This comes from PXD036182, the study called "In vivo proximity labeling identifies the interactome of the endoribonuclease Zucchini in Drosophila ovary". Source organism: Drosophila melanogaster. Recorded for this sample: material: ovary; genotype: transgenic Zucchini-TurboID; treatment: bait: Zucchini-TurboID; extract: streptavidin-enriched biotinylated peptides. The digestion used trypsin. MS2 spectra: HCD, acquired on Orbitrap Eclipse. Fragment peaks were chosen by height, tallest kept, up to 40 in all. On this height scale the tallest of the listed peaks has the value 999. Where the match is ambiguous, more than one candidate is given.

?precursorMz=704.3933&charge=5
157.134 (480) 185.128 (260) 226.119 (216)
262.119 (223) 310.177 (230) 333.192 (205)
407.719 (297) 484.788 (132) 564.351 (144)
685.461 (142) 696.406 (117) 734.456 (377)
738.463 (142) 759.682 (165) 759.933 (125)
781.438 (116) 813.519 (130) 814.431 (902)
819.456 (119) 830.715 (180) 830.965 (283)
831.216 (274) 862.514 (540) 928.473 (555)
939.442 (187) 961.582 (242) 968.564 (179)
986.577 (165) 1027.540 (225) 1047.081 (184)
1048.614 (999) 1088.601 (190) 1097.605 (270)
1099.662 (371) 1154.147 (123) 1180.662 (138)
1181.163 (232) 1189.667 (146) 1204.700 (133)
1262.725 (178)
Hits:
1. ALTGGIAMLFKKNKVTQLTGFGTIVNPNEVEVK [0.60]
Precursor neutral mass: 3516.930 Da
Annotation:
157.134 (480)[a2] 185.128 (260)[b2] 226.119 (216)[unassigned]
262.119 (223)[unassigned] 310.177 (230)[unassigned] 333.192 (205)[unassigned]
407.719 (297)[y7^2] 484.788 (132)[unassigned] 564.351 (144)[unassigned]
685.461 (142)[unassigned] 696.406 (117)[unassigned] 734.456 (377)[unassigned]
738.463 (142)[unassigned] 759.682 (165)[unassigned] 759.933 (125)[unassigned]
781.438 (116)[unassigned] 813.519 (130)[unassigned] 814.431 (902)[y7]
819.456 (119)[unassigned] 830.715 (180)[unassigned] 830.965 (283)[unassigned]
831.216 (274)[unassigned] 862.514 (540)[unassigned] 928.473 (555)[y8]
939.442 (187)[unassigned] 961.582 (242)[unassigned] 968.564 (179)[unassigned]
986.577 (165)[unassigned] 1027.540 (225)[y9] 1047.081 (184)[unassigned]
1048.614 (999)[unassigned] 1088.601 (190)[unassigned] 1097.605 (270)[unassigned]
1099.662 (371)[unassigned] 1154.147 (123)[unassigned] 1180.662 (138)[b23-H2O^2]
1181.163 (232)[b23-NH3^2] 1189.667 (146)[b23^2] 1204.700 (133)[unassigned]
1262.725 (178)[unassigned]
Apparently also in the isolation window: GFGVSVQGIIIYR (2+), giving 262.119 is b3 | 564.351 is y4 | 734.456 is y6 | 862.514 is y7 | 961.582 is y8 | 1048.614 is y9 | 1204.700 is y11